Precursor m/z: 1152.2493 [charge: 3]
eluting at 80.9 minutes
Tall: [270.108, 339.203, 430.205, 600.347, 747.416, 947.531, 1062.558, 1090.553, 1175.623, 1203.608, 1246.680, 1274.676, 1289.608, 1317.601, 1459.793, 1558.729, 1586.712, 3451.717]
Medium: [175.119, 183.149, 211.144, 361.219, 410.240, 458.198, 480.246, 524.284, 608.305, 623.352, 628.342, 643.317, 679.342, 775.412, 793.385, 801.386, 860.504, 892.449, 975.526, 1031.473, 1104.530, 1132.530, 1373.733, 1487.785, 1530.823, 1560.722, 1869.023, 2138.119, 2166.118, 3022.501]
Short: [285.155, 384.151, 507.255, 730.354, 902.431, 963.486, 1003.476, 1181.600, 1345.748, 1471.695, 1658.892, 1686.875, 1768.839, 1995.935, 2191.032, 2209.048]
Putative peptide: RSADGGVSATT(fo)TANPGDPLQANVAIDSLFPAASVR
Est. probability: 0.45
Next best: RSADGGVSATTT(fo)ANPGDPLQANVAIDSLFPAASVR (confidence 0.35); anything else (confidence 0.20)
Precursor neutral mass: 3453.726 Da
Peak annotations, assuming the first:
ion	m/z
y1	175.119
PL-CO internal	183.149
PL internal	211.144
PGD internal	270.108
ANV internal	285.155
PLQ internal	339.203
y3	361.219
NPGD internal	384.151
PLQA internal	410.240
b4	430.205
PGDPL internal	480.246
PLQAN internal	524.284
y6	600.347
PGDPLQ internal	608.305
PLQANV internal	623.352
b7	643.317
b8	730.354
y7	747.416
b9	801.386
y8	860.504
b10	902.431
y9	947.531
a11	1003.476
b11	1031.473
y10	1062.558
a12	1104.530
b12	1132.530
y12	1246.680
b27-NH3²⁺	1289.608
b14	1317.601
y13	1345.748
y14	1459.793
y15	1530.823
b17	1586.712
y16	1658.892
y18	1869.023
b21	1995.935
y21	2138.119
b23-H2O	2191.032
b23	2209.048

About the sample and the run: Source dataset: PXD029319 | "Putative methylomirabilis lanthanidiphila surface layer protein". Sample organism: Candidatus Methylomirabilis lanthanidiphila. SDS-boiled, ultracentrifuged S-layer enrichment; urea denaturation, DTT/iodoacetamide, trypsin or chymotrypsin digestion, Oasis HLB desalting; nanoLC C18 gradient, Q Exactive Plus, Top10 DDA. Conditions of this sample: material: enriched S-layer patches from bioreactor enrichment culture; medium: nitrite mineral medium with methane; extract: S-layer enrichment (SDS boiling, ultracentrifugation). The protease here was trypsin.